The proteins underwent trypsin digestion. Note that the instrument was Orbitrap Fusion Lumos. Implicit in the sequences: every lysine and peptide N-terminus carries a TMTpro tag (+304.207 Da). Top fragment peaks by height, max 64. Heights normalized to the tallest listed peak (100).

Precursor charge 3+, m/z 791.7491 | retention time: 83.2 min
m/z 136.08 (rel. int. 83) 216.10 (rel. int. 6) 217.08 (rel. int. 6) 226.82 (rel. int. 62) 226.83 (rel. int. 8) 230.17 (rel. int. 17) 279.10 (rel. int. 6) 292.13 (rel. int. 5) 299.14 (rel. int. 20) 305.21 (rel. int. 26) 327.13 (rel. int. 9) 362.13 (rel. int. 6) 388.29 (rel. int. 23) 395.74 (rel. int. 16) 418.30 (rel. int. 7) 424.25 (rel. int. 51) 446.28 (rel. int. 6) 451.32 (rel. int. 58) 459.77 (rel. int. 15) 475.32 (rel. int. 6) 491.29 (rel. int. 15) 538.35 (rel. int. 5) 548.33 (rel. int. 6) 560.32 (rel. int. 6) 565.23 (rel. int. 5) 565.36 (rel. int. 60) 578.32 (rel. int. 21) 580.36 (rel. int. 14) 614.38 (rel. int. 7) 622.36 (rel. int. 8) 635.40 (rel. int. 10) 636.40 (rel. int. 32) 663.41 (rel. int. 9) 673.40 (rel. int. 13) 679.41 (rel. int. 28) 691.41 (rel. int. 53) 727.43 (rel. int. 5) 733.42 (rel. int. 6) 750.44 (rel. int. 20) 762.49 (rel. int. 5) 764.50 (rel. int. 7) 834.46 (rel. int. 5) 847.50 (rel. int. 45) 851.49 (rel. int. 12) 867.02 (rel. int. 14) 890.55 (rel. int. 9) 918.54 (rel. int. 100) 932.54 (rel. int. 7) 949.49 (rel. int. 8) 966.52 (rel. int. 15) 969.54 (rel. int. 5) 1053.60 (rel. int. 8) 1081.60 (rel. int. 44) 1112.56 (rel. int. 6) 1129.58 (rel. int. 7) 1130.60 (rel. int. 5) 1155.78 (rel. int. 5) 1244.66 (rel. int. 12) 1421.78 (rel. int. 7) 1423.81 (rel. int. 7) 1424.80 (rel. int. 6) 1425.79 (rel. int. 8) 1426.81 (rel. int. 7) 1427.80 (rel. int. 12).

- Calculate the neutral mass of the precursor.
  A neutral mass of 2372.225 Da follows from (m/z − 1.00728) × 3.

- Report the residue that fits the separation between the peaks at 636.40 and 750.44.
  The spacing comes out at 114.04. That corresponds to asparagine (N), residue mass 114.04.

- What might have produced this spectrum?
  WSIVGAYYYDTNANK [99%]

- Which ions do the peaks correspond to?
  [(136.08, "immonium Y"), (216.10, "int(TN)"), (217.08, "int(DT)"), (279.10, "int(YD)"), (292.13, "int(GAY)"), (299.14, "int(YY-CO)"), (305.21, "whole tag"), (327.13, "int(YY)"), (451.32, "y1"), (491.29, "b1"), (548.33, "y2-NH3"), (560.32, "b2-H2O"), (565.36, "y2"), (578.32, "b2"), (636.40, "y3"), (663.41, "a3"), (673.40, "b3-H2O"), (691.41, "b3"), (733.42, "y4-NH3"), (750.44, "y4"), (834.46, "y5-NH3"), (847.50, "b5"), (851.49, "y5"), (918.54, "b6"), (949.49, "y6-NH3"), (966.52, "y6"), (1053.60, "a7"), (1081.60, "b7"), (1129.58, "y7"), (1244.66, "b8")]

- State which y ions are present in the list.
  y1, y2, y3, y4, y5, y6 and y7.